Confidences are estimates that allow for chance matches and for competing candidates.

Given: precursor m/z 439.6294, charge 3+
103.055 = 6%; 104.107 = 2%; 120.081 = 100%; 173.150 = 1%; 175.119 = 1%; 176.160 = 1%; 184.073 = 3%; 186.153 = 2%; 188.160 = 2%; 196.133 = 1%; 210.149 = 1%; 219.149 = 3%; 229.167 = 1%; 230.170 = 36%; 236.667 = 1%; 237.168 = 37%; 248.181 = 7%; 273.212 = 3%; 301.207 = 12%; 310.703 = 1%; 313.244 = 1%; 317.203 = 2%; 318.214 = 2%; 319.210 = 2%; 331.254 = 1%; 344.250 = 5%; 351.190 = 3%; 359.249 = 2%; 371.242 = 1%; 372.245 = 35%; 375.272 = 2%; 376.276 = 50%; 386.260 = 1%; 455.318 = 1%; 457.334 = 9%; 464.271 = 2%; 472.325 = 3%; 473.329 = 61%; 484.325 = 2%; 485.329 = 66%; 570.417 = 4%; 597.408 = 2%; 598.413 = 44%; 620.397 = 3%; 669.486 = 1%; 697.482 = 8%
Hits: {"(+229.16)-AALIVFPK(+229.16)": "almost certain, 99%"}
Theoretical neutral mass: 1315.8633 Da; Bond coverage: 7 of 7; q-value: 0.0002; Protein: 60S ribosomal protein L13 (RPL13, R1F7W5); Species: Emiliania huxleyi; Observed mass: 1315.866 Da; Order not fixed by the main ion series: none
Peak assignments:
103.055 = 6% <none>; 104.107 = 2% <none>; 120.081 = 100% <immonium F>; 173.150 = 1% <none>; 175.119 = 1% <none>; 176.160 = 1% <none>; 184.073 = 3% <none>; 186.153 = 2% <none>; 188.160 = 2% <none>; 196.133 = 1% <none>; 210.149 = 1% <none>; 219.149 = 3% <none>; 229.167 = 1% <none>; 230.170 = 36% <cleaved tag>; 236.667 = 1% <none>; 237.168 = 37% <y(2)++>; 248.181 = 7% <none>; 273.212 = 3% <a(1)>; 301.207 = 12% <b(1)>; 310.703 = 1% <y(3)++>; 313.244 = 1% <none>; 317.203 = 2% <none>; 318.214 = 2% <none>; 319.210 = 2% <none>; 331.254 = 1% <none>; 344.250 = 5% <a(2)>; 351.190 = 3% <none>; 359.249 = 2% <y(1)-NH3>; 371.242 = 1% <none>; 372.245 = 35% <b(2)>; 375.272 = 2% <none>; 376.276 = 50% <y(1)>; 386.260 = 1% <none>; 455.318 = 1% <y(2)-H2O>; 457.334 = 9% <a(3)>; 464.271 = 2% <none>; 472.325 = 3% <none>; 473.329 = 61% <y(2)>; 484.325 = 2% <none>; 485.329 = 66% <b(3)>; 570.417 = 4% <a(4)>; 597.408 = 2% <none>; 598.413 = 44% <b(4)>; 620.397 = 3% <y(3)>; 669.486 = 1% <a(5)>; 697.482 = 8% <b(5)>

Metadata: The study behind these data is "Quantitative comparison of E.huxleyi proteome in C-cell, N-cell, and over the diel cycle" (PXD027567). The sample is from Emiliania huxleyi. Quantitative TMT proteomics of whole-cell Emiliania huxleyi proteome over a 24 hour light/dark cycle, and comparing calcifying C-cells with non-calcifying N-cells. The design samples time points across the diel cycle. Digestion enzyme: trypsin. Spectra were acquired by HCD fragmentation; the instrument was Q Exactive HF.